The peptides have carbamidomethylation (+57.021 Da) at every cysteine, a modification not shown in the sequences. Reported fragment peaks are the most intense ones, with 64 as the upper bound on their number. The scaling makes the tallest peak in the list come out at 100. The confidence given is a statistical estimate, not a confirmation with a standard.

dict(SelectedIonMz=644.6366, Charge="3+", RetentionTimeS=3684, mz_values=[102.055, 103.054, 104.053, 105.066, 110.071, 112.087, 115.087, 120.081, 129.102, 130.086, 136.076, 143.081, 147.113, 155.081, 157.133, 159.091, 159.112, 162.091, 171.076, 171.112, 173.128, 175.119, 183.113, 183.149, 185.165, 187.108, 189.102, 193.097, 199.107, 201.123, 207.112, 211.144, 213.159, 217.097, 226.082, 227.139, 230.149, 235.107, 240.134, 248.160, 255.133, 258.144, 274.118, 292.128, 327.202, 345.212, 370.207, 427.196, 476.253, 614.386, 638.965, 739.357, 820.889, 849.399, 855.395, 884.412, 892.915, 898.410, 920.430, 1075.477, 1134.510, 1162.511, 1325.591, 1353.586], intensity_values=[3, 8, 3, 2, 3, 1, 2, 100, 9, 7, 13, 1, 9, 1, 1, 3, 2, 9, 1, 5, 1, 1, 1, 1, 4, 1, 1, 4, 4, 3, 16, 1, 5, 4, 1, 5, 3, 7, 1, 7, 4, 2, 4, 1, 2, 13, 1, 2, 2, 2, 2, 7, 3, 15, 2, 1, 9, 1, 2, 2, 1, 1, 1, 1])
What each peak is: 120.081 -> Imm-F; 207.112 -> a(2); 849.399 -> y(16) 2+; 345.212 -> y(3); 136.076 -> Imm-Y; 129.102 -> y(1)-H2O; 892.915 -> y(17) 2+; 147.113 -> y(1); 739.357 -> y(14) 2+; 248.160 -> y(2); 130.086 -> y(1)-NH3; 235.107 -> b(2); 171.112 -> internal PT-CO; 217.097 -> b(2)-H2O; 274.118 -> b(3)-H2O; 199.107 -> internal PT; 820.889 -> y(15) 2+; 104.053 -> Imm-M; 230.149 -> y(2)-H2O; 102.055 -> Imm-E; 327.202 -> y(3)-H2O; 476.253 -> y(4); 638.965 -> p-NH3 3+; 155.081 -> internal PG; 292.128 -> b(3); 112.087 -> Imm-R-NH3
Suggested sequence: FSGYGDRPGSGVEFMPTK
Confidence: 90%
Other candidates: none close
Mods: none | Chemical formula: C86H126N22O27S | Error: -0.2 ppm | Taxon: Brugia malayi | Neutral mass: 1930.888 Da | Order not fixed by the main ion series: G5-F14

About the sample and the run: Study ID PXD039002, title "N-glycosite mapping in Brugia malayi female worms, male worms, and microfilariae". The biological material was derived from Brugia malayi. Protease: trypsin. Fragment spectra were generated by HCD and measured on Q Exactive.